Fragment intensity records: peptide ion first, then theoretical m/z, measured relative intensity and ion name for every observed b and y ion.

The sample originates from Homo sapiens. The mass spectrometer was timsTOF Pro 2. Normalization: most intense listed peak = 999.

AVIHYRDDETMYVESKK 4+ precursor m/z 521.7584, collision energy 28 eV
<peaks>
(246.145) 335 "y4^2"
(275.208) 148 "y2"
(362.240) 541 "y3"
(421.256) 290 "b4"
(485.741) 329 "b8^2"
(491.282) 496 "y4"
(550.262) 999 "b9^2"
(584.319) 64 "b5"
(590.351) 393 "y5"
(600.786) 728 "b10^2"
(666.306) 503 "b11^2"
(747.838) 561 "b12^2"
(753.414) 258 "y6"
(832.385) 586 "y13^2"
(900.915) 258 "y14^2"
(1099.517) 129 "b9"
(1200.564) 64 "b10"
</peaks>

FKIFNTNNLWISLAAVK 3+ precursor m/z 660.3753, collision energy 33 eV
<peaks>
(388.255) 999 "y4"
(389.255) 183 "b3"
(490.253) 816 "b8^2"
(536.323) 400 "b4"
(588.372) 899 "y6"
(639.835) 366 "b10^2"
(701.456) 333 "y7"
(887.535) 450 "y8"
(1278.663) 166 "b10"
</peaks>

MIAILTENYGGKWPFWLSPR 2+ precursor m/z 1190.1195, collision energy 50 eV
<peaks>
(359.204) 607 "y3"
(429.253) 567 "b4"
(542.337) 999 "b5"
(658.367) 446 "y5"
(902.488) 851 "y7"
(1216.663) 364 "y9"
(1330.705) 378 "y11"
</peaks>

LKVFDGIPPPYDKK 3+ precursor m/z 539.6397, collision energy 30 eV
<peaks>
(374.205) 542 "y6^2"
(422.732) 765 "y7^2"
(488.323) 395 "b4"
(603.350) 271 "b5"
(650.351) 679 "y5"
(660.372) 296 "b6"
(688.366) 506 "y12^2"
(747.404) 999 "y6"
(773.456) 321 "b7"
(844.456) 333 "y7"
</peaks>

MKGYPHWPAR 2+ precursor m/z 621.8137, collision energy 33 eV
<peaks>
(317.164) 327 "b3"
(343.209) 398 "y3"
(480.228) 72 "b4"
(529.288) 725 "y4"
(666.347) 65 "y5"
(714.339) 65 "b6"
(763.400) 999 "y6"
(900.419) 157 "b7"
(926.463) 340 "y7"
(983.485) 829 "y8"
(1068.508) 170 "b9"
(1111.580) 209 "y9"
</peaks>

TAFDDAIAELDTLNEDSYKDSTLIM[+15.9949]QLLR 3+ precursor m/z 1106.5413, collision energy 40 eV
<peaks>
(288.203) 95 "y2"
(320.160) 380 "b3"
(395.236) 495 "y6^2"
(401.287) 619 "y3"
(435.187) 342 "b4"
(529.346) 400 "y4"
(545.818) 523 "y9^2"
(550.214) 752 "b5"
(621.251) 647 "b6"
(667.379) 390 "y11^2"
(676.381) 114 "y5"
(734.336) 837 "b7"
(748.911) 780 "y12^2"
(789.465) 238 "y6"
(792.427) 95 "y13^2"
(805.373) 714 "b8"
(849.940) 247 "y14^2"
(902.549) 95 "y7"
(914.461) 95 "y15^2"
(934.415) 219 "b9"
(971.483) 619 "y16^2"
(1003.597) 209 "y8"
(1028.025) 400 "y17^2"
(1047.499) 466 "b10"
(1056.984) 95 "b19^2"
(1078.549) 114 "y18^2"
(1090.629) 95 "y9"
(1136.062) 961 "y19^2"
(1162.526) 95 "b11"
(1192.604) 599 "y20^2"
(1257.126) 438 "y21^2"
(1263.574) 95 "b12"
(1265.079) 209 "b23^2"
(1292.644) 999 "y22^2"
(1321.621) 219 "b24^2"
(1333.751) 580 "y11"
(1349.186) 828 "y23^2"
(1376.658) 390 "b13"
(1384.705) 571 "y24^2"
(1442.218) 276 "y25^2"
(1499.732) 124 "y26^2"
(1515.710) 419 "b27^2"
(1572.252) 95 "b28^2"
(1573.266) 209 "y27^2"
(1619.744) 514 "b15"
</peaks>

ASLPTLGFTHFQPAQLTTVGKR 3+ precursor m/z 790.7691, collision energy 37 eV
<peaks>
(272.160) 341 "b3"
(360.235) 205 "y3"
(369.213) 248 "b4"
(387.745) 888 "y7^2"
(451.775) 188 "y8^2"
(459.304) 376 "y4"
(470.261) 376 "b5"
(535.819) 999 "y10^2"
(560.352) 213 "y5"
(599.849) 179 "y11^2"
(640.366) 248 "b7"
(650.838) 623 "b12^2"
(661.399) 666 "y6"
(699.364) 435 "b13^2"
(741.912) 410 "y13^2"
(774.483) 376 "y7"
(787.435) 94 "b8"
(792.436) 572 "y14^2"
(798.912) 529 "b15^2"
(855.454) 222 "b16^2"
(865.970) 222 "y15^2"
(894.481) 632 "y16^2"
(902.542) 111 "y8"
(951.023) 333 "y17^2"
(973.579) 521 "y9"
(1001.547) 555 "y18^2"
(1025.542) 350 "b10"
(1050.073) 623 "y19^2"
(1070.632) 751 "y10"
(1106.615) 563 "y20^2"
(1150.131) 487 "y21^2"
(1172.610) 393 "b11"
(1198.690) 555 "y11"
(1300.668) 393 "b12"
(1345.759) 85 "y12"
(1468.758) 299 "b14"
(1482.818) 128 "y13"
(1583.865) 316 "y14"
</peaks>